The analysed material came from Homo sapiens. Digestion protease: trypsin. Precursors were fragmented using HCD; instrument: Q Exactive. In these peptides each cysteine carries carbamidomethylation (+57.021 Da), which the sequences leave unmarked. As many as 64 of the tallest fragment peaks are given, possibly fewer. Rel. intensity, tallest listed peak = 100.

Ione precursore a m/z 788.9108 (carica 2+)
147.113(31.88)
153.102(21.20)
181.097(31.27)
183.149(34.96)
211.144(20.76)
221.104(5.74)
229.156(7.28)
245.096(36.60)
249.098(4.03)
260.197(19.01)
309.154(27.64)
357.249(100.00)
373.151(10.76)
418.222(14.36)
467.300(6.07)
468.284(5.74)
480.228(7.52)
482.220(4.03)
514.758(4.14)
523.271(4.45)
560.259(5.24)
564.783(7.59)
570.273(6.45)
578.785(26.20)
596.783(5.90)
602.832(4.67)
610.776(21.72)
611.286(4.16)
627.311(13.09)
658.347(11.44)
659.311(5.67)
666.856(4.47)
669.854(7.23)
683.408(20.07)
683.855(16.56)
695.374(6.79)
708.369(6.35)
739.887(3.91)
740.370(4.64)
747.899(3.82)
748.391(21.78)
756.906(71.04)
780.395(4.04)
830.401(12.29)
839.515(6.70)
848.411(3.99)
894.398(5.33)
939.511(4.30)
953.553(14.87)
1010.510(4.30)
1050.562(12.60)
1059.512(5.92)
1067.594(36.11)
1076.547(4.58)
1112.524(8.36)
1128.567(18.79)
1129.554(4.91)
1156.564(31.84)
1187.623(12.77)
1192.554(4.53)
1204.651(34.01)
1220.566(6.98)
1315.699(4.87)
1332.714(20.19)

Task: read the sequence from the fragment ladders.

For precursor m/z 788.9108 and charge 2+: neutral mass 1575.807 Da.

Here is the y series, read from the C-terminus and starting from water plus a proton (19.018):
y1 147.113: +128.095 = K
y2 260.197: +113.084 = L/I
y3 357.249: +97.052 = P
y 683.408: +326.159 = an unread stretch
y 839.515: +156.107 = R
y 953.553: +114.038 = N
y 1067.594: +114.041 = N
y 1204.651: +137.057 = H
y 1332.714: +128.063 = Q
Last y ion to whole peptide (MH+): 244.10 = a gap consistent with M(+15.99) + P

Reading from the N-terminal end, the b series starts at a proton (1.007):
b2 245.096: +244.089 = a gap consistent with D + E, or M(+15.99) + P
b3 373.151: +128.055 = Q
b 894.398: +521.247 = an unread stretch
b 1220.566: +326.168 = an unread stretch
What is left from the last b ion to MH+ less water: 338.24 = an unread stretch

From these steps alone: <gap 244.089>QHNNR<gap 326.168>PLK. L = Leu or Ile.

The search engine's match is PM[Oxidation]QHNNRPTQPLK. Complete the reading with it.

Gap 244.089 -> PM[Oxidation] (244.088)
Gap 326.168 -> PTQ (326.159)
Peptide mass: 1575.794 Da (calculated).

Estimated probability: 0.90
What each peak is: y1+ = 147.113 | b2-CH4SO+ = 181.097 | int(PL-CO) = 183.149 | int(PL) = 211.144 | b2+ = 245.096 | y2+ = 260.197 | b3-CH4SO+ = 309.154 | y3+ = 357.249 | b3+ = 373.151 | y4-H2O+ = 467.300 | y4-NH3+ = 468.284 | b5-CH4SO+ = 560.259 | y10++ = 602.832 | b10++ = 610.776 | y11-NH3++ = 658.347 | b11++ = 659.311 | y11++ = 666.856 | y6+ = 683.408 | y12++ = 740.370 | precursor-CH4SO++ = 756.906 | precursor-NH3++ = 780.395 | b7-CH4SO+ = 830.401 | y7+ = 839.515 | b7+ = 894.398 | y8+ = 953.553 | y9-NH3+ = 1050.562 | y9+ = 1067.594 | b10-CH4SO+ = 1156.564 | y10-NH3+ = 1187.623 | y10+ = 1204.651 | b10+ = 1220.566 | y11-NH3+ = 1315.699 | y11+ = 1332.714